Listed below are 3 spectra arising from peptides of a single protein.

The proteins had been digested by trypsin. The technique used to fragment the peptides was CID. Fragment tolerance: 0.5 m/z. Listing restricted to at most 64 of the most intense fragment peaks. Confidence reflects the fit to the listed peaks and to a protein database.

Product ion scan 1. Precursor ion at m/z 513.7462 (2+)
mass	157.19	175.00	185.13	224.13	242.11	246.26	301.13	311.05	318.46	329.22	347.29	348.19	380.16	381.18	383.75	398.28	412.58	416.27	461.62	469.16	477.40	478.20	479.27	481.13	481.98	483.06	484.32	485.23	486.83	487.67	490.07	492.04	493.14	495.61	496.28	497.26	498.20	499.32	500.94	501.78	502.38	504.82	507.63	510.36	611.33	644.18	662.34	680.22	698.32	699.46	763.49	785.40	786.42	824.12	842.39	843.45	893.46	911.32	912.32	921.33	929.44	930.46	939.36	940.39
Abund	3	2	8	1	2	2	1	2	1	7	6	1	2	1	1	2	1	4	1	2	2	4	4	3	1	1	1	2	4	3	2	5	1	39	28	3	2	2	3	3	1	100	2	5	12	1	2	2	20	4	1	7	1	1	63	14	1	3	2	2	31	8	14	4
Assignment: PSGSSTYTAR (prob. 0.99)
Annotation: 185.13 is b2 | 242.11 is b3 | 347.29 is y3 | 398.28 is b5-H2O | 416.27 is b5 | 504.82 is precursor-H2O++ | 510.36 is y4 | 611.33 is y5 | 662.34 is b7-H2O | 698.32 is y6 | 699.46 is y6 isotope | 785.40 is y7 | 786.42 is y7 isotope | 842.39 is y8 | 843.45 is y8 isotope | 929.44 is y9 | 930.46 is y9 isotope

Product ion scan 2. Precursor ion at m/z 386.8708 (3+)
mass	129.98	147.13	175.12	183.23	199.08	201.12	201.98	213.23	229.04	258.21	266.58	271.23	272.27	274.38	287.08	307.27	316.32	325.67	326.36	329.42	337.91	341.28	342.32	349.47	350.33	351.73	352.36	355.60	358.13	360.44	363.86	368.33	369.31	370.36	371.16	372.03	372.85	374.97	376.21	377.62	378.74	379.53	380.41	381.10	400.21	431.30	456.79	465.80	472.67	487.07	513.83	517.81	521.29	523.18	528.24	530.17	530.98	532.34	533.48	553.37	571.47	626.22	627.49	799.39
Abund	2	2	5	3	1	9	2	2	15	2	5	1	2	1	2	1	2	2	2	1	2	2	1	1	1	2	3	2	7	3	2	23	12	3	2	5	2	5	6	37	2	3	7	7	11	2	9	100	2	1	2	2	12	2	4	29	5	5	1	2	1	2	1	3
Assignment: VEMPAVTFHK (prob. 0.99)
Annotation: 201.12 is a2 | 229.04 is b2 | 266.58 is y4++ | 316.32 is y5++ | 400.21 is y7++ | 456.79 is y8-H2O++ | 465.80 is y8++ | 521.29 is y9-H2O++ | 528.24 is b5 | 530.17 is y9++ | 532.34 is y4 | 533.48 is y4 isotope | 799.39 is y7

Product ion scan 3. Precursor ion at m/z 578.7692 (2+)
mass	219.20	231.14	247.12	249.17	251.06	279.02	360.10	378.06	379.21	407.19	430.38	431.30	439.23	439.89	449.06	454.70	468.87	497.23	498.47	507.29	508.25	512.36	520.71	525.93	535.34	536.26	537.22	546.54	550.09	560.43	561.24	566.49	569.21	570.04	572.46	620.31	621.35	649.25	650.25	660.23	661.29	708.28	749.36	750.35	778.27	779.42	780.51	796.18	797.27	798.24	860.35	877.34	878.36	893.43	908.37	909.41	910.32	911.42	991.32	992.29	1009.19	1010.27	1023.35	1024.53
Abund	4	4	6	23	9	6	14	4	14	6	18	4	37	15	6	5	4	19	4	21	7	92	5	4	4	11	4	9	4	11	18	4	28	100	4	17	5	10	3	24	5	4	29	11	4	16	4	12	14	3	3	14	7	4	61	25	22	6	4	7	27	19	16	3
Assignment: VFLHPNAEDD (prob. 0.99)
Annotation: 219.20 is a2 | 247.12 is b2 | 360.10 is b3 or y3-H2O | 378.06 is y3 | 449.06 is y4 | 497.23 is b4 | 512.36 is b9++ | 570.04 is precursor-H2O++ | 660.23 is y6 | 661.29 is y6 isotope | 708.28 is b6 | 779.42 is b7 | 780.51 is b7 isotope | 797.27 is y7 | 798.24 is y7 isotope | 908.37 is b8 | 909.41 is b8 isotope | 910.32 is y8 | 911.42 is y8 isotope | 1023.35 is b9 | 1024.53 is b9 isotope

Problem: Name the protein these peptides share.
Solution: Listeria/Bacterioides repeat-containing protein (SAMN02745229_03511, A0A1M6DFM6, Butyrivibrio fibrisolvens).